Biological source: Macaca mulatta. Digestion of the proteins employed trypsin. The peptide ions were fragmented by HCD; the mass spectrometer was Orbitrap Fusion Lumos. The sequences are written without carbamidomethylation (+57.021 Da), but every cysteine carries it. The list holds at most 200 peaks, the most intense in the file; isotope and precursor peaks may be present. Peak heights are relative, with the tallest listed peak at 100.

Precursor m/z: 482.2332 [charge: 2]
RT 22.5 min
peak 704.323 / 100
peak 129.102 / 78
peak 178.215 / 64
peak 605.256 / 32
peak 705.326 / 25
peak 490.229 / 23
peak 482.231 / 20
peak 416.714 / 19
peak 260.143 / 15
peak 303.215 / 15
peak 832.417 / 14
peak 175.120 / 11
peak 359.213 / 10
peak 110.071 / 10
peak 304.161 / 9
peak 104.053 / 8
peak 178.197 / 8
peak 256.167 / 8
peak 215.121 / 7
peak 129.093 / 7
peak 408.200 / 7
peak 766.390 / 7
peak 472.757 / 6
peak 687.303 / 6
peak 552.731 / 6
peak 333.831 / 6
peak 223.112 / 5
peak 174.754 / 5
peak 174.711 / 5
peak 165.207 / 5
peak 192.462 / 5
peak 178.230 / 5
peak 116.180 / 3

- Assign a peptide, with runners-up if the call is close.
  MKVDGEER - very strong

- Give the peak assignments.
  175.120,y1
304.161,y2
490.229,y4
605.256,y5
704.323,y6
832.417,y7
416.714,y7^2+
260.143,b2
359.213,b3
687.303,y6-NH3
408.200,y7-NH3^2+
482.231,precursor^2+
104.053,imm(M)
705.326,y6 13C